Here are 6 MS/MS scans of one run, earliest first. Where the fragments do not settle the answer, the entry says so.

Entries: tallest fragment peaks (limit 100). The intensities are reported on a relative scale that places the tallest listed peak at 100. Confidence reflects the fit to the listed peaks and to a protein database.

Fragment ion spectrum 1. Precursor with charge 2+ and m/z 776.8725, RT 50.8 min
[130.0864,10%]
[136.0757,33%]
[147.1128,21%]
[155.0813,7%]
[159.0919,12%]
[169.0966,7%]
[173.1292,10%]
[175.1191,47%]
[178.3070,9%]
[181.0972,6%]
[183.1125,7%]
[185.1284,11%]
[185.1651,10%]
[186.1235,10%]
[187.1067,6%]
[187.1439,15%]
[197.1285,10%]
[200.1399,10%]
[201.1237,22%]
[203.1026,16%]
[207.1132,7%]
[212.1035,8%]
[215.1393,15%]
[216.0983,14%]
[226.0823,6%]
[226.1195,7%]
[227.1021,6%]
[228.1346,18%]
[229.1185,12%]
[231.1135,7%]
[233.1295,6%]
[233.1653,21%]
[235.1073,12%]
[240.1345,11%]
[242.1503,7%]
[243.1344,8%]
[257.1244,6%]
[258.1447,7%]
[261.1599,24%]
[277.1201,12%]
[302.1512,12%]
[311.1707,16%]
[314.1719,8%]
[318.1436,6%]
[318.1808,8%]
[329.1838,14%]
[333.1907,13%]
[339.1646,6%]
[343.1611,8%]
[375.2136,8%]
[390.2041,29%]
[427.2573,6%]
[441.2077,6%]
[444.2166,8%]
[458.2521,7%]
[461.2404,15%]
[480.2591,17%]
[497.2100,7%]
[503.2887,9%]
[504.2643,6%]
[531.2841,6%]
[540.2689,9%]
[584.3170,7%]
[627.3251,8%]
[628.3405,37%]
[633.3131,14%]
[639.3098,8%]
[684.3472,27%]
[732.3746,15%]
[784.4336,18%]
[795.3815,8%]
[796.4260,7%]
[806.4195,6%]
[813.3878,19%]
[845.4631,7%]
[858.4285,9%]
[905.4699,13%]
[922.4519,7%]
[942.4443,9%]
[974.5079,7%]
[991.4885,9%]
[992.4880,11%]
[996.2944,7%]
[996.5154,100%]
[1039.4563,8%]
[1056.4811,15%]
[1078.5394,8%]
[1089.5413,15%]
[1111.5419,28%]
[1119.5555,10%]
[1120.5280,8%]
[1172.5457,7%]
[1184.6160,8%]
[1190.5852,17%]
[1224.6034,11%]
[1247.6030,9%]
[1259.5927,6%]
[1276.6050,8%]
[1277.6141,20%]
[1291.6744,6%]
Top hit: QFSTDELVEEVEK
Certainty: probable
Fragment ions:
ion	m/z
y1+	147.11
b11+	1277.61
y10+	1190.59
y9+	1089.54
y6+	732.37
y5+	633.31
y1-NH3+	130.09
y11++	639.31
y2-H2O+	258.14
y8+	974.51
y7+	845.46
b11-H2O+	1259.59
y4+	504.26

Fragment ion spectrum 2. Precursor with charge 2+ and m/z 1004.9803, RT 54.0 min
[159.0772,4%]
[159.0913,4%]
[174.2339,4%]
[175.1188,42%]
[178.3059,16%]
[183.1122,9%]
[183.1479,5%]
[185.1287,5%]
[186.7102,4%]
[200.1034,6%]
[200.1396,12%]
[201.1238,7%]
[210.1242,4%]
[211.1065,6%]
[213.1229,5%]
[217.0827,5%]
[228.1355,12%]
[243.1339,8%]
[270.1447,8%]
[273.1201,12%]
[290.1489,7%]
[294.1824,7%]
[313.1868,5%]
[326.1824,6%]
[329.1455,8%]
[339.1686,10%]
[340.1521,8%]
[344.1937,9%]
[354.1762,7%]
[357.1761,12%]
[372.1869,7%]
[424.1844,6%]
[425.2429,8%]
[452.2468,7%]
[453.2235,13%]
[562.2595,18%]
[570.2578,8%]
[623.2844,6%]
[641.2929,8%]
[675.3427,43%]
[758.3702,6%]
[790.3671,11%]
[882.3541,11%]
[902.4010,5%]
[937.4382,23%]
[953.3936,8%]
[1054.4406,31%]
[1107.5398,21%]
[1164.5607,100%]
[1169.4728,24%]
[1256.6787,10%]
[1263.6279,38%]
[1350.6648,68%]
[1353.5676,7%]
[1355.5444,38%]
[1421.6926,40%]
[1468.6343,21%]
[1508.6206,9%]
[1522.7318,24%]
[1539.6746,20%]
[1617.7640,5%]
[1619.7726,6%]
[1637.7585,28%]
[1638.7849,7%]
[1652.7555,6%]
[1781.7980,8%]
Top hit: not identified

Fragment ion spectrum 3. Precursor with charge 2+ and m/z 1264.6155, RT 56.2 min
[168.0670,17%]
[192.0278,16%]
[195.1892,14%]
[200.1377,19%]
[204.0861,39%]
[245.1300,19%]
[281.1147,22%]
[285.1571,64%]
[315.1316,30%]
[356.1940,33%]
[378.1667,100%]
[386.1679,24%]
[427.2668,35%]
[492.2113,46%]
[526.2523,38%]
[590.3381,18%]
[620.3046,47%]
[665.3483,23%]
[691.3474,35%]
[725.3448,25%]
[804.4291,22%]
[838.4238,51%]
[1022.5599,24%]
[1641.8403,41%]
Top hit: AVNAEGESEPLEADQAIIAKNPFD
Certainty: probable
Fragment ions:
ion	m/z
y3+	378.17
b3+	285.16
y5+	620.30
y4+	492.21
y15+	1641.84
PLEAD internal	526.25
y6+	691.35
IAKN internal	427.27
b4+	356.19
NAE internal	315.13
ADQA internal	386.17
y7+	804.43
y2+	281.11
PF internal	245.13

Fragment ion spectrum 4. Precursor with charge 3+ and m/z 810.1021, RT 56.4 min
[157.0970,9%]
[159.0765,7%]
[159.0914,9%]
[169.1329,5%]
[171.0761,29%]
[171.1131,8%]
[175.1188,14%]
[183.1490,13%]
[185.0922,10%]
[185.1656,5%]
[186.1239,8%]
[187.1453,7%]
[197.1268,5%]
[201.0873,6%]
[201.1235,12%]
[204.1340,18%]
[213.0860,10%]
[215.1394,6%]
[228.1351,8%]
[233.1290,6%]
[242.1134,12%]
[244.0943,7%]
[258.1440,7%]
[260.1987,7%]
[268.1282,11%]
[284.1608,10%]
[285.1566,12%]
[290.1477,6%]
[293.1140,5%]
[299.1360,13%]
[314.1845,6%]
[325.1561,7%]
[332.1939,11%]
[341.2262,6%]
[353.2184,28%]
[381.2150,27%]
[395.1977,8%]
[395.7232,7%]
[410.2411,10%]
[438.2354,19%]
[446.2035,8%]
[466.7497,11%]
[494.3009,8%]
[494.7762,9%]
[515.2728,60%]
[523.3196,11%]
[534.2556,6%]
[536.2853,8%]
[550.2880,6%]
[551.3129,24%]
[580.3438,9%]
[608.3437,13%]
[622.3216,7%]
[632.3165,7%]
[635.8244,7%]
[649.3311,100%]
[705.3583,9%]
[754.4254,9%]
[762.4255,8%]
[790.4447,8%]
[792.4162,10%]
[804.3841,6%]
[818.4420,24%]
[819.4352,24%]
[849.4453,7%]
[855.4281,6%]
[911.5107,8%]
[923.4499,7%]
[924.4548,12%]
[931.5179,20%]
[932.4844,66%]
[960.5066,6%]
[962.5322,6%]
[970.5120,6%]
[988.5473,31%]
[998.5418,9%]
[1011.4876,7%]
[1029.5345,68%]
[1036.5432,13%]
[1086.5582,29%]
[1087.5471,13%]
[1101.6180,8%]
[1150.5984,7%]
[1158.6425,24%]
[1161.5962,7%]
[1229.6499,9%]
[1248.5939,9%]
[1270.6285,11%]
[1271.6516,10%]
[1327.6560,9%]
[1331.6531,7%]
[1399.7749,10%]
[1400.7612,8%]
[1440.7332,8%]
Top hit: GLP[Oxidation]GPIGPP[Oxidation]GLLGP[Oxidation]AGPP[Oxidation]GLP[Oxidation]GFQGK
Certainty: likely
Fragment ions:
ion	m/z
y6+	649.33
y10+	1029.53
y9+	932.48
y10++	515.27
b11+	988.55
y11+	1086.56
P[Oxidation]G internal	171.08
LP[Oxidation]GP internal	381.22
y8+	819.44
b13+	1158.64
b6+	551.31
b9+	818.44
b5+	438.24
y2+	204.13
GP[Oxidation]AG internal	299.14
b7+	608.34
GP[Oxidation]A internal	242.11
y9++	466.75
y3+	332.19
P[Oxidation]GP internal	268.13
y13+	1270.63
P[Oxidation]A internal	185.09
b3+	284.16
a5+	410.24
b16+	1399.77
y14+	1327.66
P[Oxidation]A-CO internal	157.10
a7+	580.34
y5+	536.29
a9+	790.44
PP[Oxidation]GLL internal	494.30
b2+	171.11
b12+	1101.62
P[Oxidation]GFQ internal	446.20
y15+	1440.73
y2-H2O+	186.12
y7+	762.43
y13++	635.82
y3-H2O+	314.18

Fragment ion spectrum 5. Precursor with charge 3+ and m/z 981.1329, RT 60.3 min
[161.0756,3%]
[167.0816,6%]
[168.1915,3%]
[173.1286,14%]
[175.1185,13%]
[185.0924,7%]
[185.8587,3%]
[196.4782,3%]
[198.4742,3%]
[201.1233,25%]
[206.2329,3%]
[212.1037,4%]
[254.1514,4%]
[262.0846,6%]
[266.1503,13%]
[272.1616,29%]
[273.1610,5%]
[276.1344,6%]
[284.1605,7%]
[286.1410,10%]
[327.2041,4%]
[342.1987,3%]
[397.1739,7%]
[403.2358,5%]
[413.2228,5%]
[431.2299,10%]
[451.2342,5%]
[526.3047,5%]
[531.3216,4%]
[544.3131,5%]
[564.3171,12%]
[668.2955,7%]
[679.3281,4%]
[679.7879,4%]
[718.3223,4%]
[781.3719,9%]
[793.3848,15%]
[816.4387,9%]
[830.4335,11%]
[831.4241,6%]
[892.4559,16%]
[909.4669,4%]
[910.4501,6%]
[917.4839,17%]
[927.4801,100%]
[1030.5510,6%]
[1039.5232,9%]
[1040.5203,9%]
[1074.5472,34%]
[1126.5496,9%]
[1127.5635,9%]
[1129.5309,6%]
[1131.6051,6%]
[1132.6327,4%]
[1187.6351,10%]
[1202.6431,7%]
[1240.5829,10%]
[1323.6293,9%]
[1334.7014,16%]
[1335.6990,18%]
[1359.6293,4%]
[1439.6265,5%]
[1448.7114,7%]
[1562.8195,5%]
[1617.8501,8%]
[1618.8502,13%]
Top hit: QVHPDTGISSKAM[Oxidation]SIMNSFVNDIFER as its M+2 isotope
Certainty: unlikely
Also possible: QVHPDTGISSKAMSIM[Oxidation]NSFVNDIFER as its M+2 isotope (unlikely); QVHPDTGISSKAM[Oxidation]SIMN[Deamidated]SFVNDIFER as its M+1 isotope (unlikely); Q[Deamidated]VHPDTGISSKAM[Oxidation]SIMNSFVNDIFER as its M+1 isotope (unlikely)
Fragment ions for the leading candidate:
ion	m/z
y7+	892.46
y6+	793.38
y1+	175.12
y4+	564.32
y10+	1240.58
y8+ M+1	1040.52
y9+	1126.55
y8+	1039.52
y3+	451.23
y5+	679.33
b7-NH3+	718.32

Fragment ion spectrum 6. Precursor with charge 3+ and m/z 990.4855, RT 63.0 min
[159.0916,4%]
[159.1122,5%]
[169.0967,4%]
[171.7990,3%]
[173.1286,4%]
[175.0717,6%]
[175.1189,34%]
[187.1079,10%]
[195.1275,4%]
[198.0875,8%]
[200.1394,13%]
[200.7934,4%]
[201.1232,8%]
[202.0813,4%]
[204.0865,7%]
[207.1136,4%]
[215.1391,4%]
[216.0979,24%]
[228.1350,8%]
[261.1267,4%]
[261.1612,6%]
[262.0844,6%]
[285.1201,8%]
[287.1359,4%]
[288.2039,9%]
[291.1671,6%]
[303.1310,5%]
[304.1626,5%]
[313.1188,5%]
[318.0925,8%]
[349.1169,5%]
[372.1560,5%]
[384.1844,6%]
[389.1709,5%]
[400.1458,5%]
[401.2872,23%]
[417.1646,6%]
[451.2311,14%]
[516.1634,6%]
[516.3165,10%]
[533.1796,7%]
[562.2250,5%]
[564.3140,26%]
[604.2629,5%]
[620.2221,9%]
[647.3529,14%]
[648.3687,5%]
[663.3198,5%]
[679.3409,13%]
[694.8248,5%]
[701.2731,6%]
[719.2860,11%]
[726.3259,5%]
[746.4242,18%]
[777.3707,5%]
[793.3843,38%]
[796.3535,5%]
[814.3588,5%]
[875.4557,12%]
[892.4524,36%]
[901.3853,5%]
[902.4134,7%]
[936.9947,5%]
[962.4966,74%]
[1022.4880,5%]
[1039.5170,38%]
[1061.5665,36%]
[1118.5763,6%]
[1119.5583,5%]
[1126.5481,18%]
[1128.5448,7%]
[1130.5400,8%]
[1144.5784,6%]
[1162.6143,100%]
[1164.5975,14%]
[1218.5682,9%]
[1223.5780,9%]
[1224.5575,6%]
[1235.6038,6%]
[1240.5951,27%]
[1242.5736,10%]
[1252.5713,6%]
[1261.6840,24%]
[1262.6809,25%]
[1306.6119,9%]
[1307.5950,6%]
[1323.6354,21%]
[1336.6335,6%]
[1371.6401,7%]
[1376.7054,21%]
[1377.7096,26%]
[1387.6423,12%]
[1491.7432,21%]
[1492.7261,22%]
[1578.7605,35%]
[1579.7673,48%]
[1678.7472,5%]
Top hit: QVHPDTGISKKGM[Oxidation]SIMNSFVNDLFER as its M+3 isotope
Certainty: possible
Also possible: QVHP[Oxidation]DTGISKKGMSIMNSFVNDLFER as its M+3 isotope (unlikely); QVHPDTGISKKGMSIM[Oxidation]NSFVNDLFER as its M+3 isotope (unlikely)
Fragment ions for the leading candidate:
ion	m/z
y8+	1039.52
y6+	793.38
y7+	892.45
y1+	175.12
y10+	1240.60
b13-H2O+	1377.71
y4+	564.31
b24-NH3++	1323.64
y9+	1126.55
y3+	451.23
a2+	200.14
y5+	679.34
y10-NH3+	1223.58
b2+	228.14
y11+	1371.64
b21++	1144.58
y8-NH3+	1022.49
y2+	304.16
y13-H2O++	777.37
y2-NH3+	287.14

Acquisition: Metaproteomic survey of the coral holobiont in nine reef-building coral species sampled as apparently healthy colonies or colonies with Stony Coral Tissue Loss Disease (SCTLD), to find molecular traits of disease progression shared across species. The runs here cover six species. Sample details: organism: Pseudodiploria strigosa; material: coral nubbin (tissue with skeleton). Peptides were generated by digestion with trypsin. The mass spectrometer was Orbitrap Fusion Lumos.